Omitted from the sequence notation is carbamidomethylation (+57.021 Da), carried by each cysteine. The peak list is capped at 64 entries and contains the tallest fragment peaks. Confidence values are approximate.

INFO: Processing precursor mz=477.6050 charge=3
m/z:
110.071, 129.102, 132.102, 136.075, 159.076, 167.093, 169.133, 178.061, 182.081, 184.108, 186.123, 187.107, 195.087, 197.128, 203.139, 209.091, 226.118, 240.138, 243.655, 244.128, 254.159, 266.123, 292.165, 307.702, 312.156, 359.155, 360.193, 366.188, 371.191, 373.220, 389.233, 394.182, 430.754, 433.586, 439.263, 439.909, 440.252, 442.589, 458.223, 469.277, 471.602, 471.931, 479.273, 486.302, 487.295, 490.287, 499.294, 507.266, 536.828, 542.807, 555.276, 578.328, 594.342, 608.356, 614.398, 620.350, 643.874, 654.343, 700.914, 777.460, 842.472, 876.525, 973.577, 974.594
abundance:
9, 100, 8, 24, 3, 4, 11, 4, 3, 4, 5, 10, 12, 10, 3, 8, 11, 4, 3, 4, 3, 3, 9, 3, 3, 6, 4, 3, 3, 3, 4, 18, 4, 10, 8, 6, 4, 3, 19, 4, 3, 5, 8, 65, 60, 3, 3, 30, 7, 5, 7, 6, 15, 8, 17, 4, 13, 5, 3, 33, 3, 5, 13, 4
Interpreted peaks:
- y1, 132.102
- y4, 486.302
- y4^2, 243.655
- y5, 614.398
- y5^2, 307.702
- y6, 777.460
- y6^2, 389.233
- y7, 876.525
- y8, 973.577
- y8^2, 487.295
- y9^2, 536.828
- y10^2, 594.342
- y11^3, 439.263
- b2, 244.128
- b3, 359.155
- b4, 458.223
- b5, 555.276
- b6, 654.343
- y3-H2O^2, 186.123
- y4-NH3, 469.277
- b2-H2O, 226.118
- precursor-H2O^3, 471.602
- precursor-NH3^3, 471.931
- internal-VP-CO, 169.133
- internal-VP, 197.128
- internal-PR, 254.159
- internal-YK, 292.165
- internal-DVP, 312.156
- internal-PVY, 360.193
- internal-KDVP, 440.252
- Y immonium, 136.075
Top hit: DKDVPVYKPRTL - 99%
Modified residues: none
Elemental formula: C65H107N17O19
Theoretical neutral mass: 1429.7929 Da
Precursor error: +0.2 ppm
Explained intensity: 55%
Bonds covered: 9 of 11
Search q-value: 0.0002
Protein: Choline dehydrogenase, mitochondrial (CHDH, Q8NE62)
Location: 579-590
Protein's organism: Homo sapiens
Measured neutral mass: 1429.793 Da

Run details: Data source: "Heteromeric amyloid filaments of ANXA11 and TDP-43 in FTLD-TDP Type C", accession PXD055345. Sample organism: Homo sapiens. The peptides come from proteins digested with chymotrypsin. Note that the data were acquired on Q Exactive Plus with HCD fragmentation.